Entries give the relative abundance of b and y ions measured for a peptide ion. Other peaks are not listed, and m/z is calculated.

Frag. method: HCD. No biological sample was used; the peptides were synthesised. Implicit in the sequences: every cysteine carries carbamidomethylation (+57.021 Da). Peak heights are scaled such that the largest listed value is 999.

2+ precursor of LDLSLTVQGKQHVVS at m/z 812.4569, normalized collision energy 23
660.867   384 (b12++)
698.401   154 (y13++)
710.401   999 (b13++)
754.421   154 (y7)
759.936   922 (b14++)
1082.595   154 (y10)

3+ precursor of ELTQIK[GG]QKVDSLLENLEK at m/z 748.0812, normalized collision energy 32
147.113   150 (y1)
243.134   360 (b2)
276.155   160 (y2)
344.182   70 (b3)
389.239   100 (y3)
472.240   130 (b4)
503.282   270 (y4)
585.324   110 (b5)
632.325   320 (y5)
644.361   130 (y11++)
649.359   20 (b10++)
692.875   20 (b11++)
708.391   50 (y12++)
745.409   470 (y6)
827.462   50 (b6)
829.460   999 (y13++)
858.493   160 (y7)
886.002   699 (y14++)
927.502   60 (b15++)
945.525   400 (y8)
950.031   200 (y15++)
955.521   40 (b7)
984.044   30 (b16++)
1000.555   709 (y16++)
1057.097   30 (y17++)
1060.552   659 (y9)
1159.620   300 (y10)
1287.715   130 (y11)

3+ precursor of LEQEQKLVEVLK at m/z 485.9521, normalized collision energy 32
147.113   785 (y1)
243.134   542 (b2)
260.197   714 (y2)
359.265   342 (y3)
371.193   114 (b3)
378.698   14 (b6++)
414.781   71 (y7++)
435.240   14 (b7++)
478.811   86 (y8++)
488.308   485 (y4)
500.235   57 (b4)
543.332   71 (y9++)
587.376   642 (y5)
607.361   428 (y10++)
628.294   57 (b5)
655.372   14 (b11++)
671.882   999 (y11++)
700.460   614 (y6)
756.389   100 (b6)
828.555   328 (y7)
869.473   57 (b7)
956.614   185 (y8)
968.541   43 (b8)
1085.656   185 (y9)
1097.584   57 (b9)
1196.652   43 (b10)

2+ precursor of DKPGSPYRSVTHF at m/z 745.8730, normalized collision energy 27
244.129   70 (b2)
303.145   110 (y2)
398.203   20 (b4)
404.193   40 (y3)
485.235   30 (b5)
594.804   20 (b11++)
624.312   999 (y11++)
663.333   230 (b12++)
688.359   370 (y12++)
1006.510   100 (y8)
1087.553   20 (b10)
1093.542   10 (y9)
1150.564   40 (y10)
1188.601   50 (b11)
1247.617   180 (y11)